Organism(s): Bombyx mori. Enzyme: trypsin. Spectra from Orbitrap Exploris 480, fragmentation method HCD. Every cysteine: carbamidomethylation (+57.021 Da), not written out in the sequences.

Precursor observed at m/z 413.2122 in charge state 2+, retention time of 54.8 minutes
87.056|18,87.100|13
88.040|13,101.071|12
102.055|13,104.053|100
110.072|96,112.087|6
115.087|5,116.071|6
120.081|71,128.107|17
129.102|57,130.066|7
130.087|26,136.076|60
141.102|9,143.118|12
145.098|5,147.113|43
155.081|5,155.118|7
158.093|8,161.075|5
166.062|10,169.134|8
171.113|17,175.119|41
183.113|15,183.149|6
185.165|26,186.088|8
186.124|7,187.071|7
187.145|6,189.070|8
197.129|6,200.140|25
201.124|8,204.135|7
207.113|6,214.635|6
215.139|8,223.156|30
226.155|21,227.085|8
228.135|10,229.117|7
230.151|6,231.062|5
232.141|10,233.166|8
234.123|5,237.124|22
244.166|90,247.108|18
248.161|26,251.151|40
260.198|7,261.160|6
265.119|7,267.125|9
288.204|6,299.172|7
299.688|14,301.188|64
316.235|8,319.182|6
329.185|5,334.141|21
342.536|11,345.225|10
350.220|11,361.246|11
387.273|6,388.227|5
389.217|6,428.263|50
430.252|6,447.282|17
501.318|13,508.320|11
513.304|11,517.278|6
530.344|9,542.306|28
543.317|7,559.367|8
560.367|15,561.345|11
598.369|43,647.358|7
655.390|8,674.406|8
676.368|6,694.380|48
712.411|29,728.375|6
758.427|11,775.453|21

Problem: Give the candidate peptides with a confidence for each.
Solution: MGEFLTK
Probability correct: 99%

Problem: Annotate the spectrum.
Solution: [(147.11, "y1"), (248.16, "y2"), (361.25, "y3"), (319.18, "y5^2"), (694.38, "y6"), (189.07, "b2"), (129.10, "y1-18"), (130.09, "y1-17"), (230.15, "y2-18"), (676.37, "y6-18"), (161.08, "a2"), (334.14, "int. GEF"), (102.06, "imm(E)"), (104.05, "imm(M)"), (120.08, "imm(F)")]

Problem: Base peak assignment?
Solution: The identity of the m/z 104.053 peak is imm(M): the immonium ion of methionine.

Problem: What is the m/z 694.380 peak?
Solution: The peak at m/z 694.380 belongs to y6, i.e. the last 6 residues (GEFLTK), charge 1+.